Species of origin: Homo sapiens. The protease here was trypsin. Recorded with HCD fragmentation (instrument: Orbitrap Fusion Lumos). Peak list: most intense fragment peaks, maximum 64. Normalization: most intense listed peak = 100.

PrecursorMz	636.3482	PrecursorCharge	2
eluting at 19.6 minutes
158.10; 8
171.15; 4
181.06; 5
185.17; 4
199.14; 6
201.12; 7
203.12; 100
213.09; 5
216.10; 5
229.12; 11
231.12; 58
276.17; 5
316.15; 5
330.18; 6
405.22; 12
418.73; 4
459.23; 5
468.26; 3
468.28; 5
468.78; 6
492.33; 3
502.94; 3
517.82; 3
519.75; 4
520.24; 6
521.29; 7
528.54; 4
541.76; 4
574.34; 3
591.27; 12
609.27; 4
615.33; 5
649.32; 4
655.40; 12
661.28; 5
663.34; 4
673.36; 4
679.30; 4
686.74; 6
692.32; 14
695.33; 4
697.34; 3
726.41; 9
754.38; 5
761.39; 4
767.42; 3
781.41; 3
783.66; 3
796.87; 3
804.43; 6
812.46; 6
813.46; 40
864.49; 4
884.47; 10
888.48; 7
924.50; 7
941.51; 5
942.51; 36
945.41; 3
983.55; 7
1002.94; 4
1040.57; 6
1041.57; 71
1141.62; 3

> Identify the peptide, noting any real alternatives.
MVVESAYEVIK(+4.03) [95%]

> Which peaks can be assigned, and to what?
a2 203.12
y9 1041.57
b2 231.12
y7 813.46
y8 942.51
y5 655.40
int VE 229.12
y8-H2O 924.50
y9^2+ 521.29
int VE-CO 201.12
b3 330.18
int VV 199.14
int VES 316.15
b4 459.23
int VV-CO 171.15
y4 492.33

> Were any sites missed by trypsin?
Zero.

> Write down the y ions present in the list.
y4, y5, y7, y8 and y9.